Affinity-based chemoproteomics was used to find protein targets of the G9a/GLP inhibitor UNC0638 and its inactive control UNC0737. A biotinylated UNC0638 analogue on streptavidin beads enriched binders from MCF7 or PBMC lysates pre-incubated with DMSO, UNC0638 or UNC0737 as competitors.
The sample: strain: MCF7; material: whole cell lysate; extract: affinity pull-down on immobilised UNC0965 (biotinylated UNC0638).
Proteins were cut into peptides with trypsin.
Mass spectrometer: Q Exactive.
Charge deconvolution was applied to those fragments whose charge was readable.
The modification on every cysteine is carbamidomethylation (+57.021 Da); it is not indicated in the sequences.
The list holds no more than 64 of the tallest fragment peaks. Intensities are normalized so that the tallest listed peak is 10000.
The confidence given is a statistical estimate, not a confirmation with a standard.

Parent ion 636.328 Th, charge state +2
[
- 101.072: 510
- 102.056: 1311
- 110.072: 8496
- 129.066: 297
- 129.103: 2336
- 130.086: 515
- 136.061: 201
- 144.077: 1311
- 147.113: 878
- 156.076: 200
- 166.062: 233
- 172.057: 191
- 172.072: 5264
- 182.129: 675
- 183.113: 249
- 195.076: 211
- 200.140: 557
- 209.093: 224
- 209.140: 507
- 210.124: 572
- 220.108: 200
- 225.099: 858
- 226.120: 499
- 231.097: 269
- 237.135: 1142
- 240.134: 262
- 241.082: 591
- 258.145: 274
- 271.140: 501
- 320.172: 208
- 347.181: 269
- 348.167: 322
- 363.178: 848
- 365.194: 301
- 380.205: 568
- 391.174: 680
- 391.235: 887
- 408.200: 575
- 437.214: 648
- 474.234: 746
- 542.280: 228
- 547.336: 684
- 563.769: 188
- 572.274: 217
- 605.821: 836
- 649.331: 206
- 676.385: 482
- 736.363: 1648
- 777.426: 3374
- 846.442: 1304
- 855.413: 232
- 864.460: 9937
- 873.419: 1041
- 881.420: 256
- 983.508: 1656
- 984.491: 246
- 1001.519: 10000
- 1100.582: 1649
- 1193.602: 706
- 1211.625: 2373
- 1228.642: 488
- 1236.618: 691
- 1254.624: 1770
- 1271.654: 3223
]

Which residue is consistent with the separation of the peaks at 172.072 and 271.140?
The gap equals 99.068 and corresponds to valine (V), which has a residue mass of 99.068.

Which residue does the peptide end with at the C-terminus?
Lysine (K)

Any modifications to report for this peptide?
Yes. To report: carbamylation on the N-terminus.

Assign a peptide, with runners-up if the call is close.
[+43.0058]-QVHSTERPFK 0.90

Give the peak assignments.
147.113 y1, 391.235 y3, 547.336 y4, 676.385 y5, 777.426 y6, 864.460 y7, 1001.519 y8, 1100.582 y9, 172.072 b1, 271.140 b2, 408.200 b3, 881.420 b7, 129.103 y1-18, 130.086 y1-17, 846.442 y7-18, 983.508 y8-18, 984.491 y8-17, 542.280 y9-17^2, 391.174 b3-17, 144.077 a1, 380.205 a3, 1271.654 precursor, 209.140 internal VH-28, 225.099 internal HS, 231.097 internal TE, 237.135 internal VH, 474.234 internal STER, 101.072 imm Q, 102.056 imm E, 110.072 imm H

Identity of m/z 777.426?
At m/z 777.426: y6, corresponding to the last 6 residues (TERPFK), charge 1+.

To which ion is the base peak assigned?
At m/z 1001.519 the ion is y8, which denotes the last 8 residues (HSTERPFK), charge 1+.

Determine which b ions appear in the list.
b1, b2, b3 and b7.